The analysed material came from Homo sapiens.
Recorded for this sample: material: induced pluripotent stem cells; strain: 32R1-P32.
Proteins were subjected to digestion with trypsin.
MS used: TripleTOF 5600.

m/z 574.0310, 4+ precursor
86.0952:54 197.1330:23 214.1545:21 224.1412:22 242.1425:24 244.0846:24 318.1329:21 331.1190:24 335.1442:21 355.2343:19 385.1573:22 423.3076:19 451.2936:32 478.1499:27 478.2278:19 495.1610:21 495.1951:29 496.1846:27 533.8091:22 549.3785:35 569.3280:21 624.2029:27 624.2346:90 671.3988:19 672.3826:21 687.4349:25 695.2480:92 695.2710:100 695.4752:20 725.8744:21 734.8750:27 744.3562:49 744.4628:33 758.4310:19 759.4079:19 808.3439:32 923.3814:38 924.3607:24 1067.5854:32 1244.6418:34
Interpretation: QLIIVHGPPEASQDLAEC(+57.02)C(+57.02)R
ID confidence: 0.90
Close rivals: none
PTMs: carbamidomethylation on C18 and carbamidomethylation on C19
Elemental formula: C96H157N29O32S2
Precursor error: -1.8 ppm
Share of listed intensity explained: 49%
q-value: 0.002
Protein: Cleavage and polyadenylation specificity factor subunit 2 (CPSF2, Q9P2I0)
Position in protein: 560-579
Taxon: Homo sapiens
Precursor neutral mass: 2292.095 Da
Annotated peaks: 695.27 y5, 624.23 y4, 86.10 L/I immonium, 923.38 y7, 549.38 b5-H2O, 451.29 b4-NH3, 1067.59 b10-NH3, 808.34 y6, 478.15 y3-NH3, 734.88 b14-NH3^2+, 687.43 b6-NH3, 224.14 b2-H2O, 533.81 b10-H2O^2+, 335.14 y2, 214.15 a2, 569.33 b11-H2O^2+, 355.23 b3